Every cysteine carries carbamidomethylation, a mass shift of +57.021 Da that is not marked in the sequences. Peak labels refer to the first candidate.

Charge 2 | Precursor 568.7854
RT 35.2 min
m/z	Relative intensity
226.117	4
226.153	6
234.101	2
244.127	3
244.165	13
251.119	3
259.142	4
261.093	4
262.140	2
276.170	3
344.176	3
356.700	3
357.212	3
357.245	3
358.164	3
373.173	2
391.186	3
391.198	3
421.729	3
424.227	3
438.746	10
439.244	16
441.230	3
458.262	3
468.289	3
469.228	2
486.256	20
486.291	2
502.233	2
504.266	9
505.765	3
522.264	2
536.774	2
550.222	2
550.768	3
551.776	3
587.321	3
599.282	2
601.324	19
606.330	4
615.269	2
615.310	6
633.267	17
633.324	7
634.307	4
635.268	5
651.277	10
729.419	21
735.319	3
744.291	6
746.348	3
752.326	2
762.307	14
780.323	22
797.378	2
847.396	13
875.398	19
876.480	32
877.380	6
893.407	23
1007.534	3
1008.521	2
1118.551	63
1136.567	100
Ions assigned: 244.165 -> y2, 357.245 -> y3, 486.291 -> y4, 601.324 -> y5, 729.419 -> y6, 876.480 -> y7, 438.746 -> y7²⁺, 1007.534 -> y8, 504.266 -> y8²⁺, 261.093 -> b2, 651.277 -> b5, 780.323 -> b6, 893.407 -> b7, 226.153 -> y2-H2O, 468.289 -> y4-H2O, 356.700 -> y6-NH3²⁺, 633.267 -> b5-H2O, 762.307 -> b6-H2O, 875.398 -> b7-H2O, 752.326 -> a6, 1136.567 -> precursor, 373.173 -> int(KDE), 391.198 -> int(FKD), 486.256 -> int(KDEI)
Proposed peptide: EMFKDEIPK
P(correct): 99%
PTMs: none
Explained intensity: 63%
Bonds covered: 7 of 8
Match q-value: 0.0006
Stretches of unproven order: P8-K9

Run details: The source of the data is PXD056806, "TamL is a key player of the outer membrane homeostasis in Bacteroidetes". Sample source (organism): Flavobacterium johnsoniae. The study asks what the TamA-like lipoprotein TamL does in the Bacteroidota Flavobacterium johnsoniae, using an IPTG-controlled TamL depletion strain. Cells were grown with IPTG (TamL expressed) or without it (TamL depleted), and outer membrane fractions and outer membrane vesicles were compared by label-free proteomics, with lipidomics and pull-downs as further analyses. The peptides result from digestion with trypsin. Spectrometer: timsTOF Pro.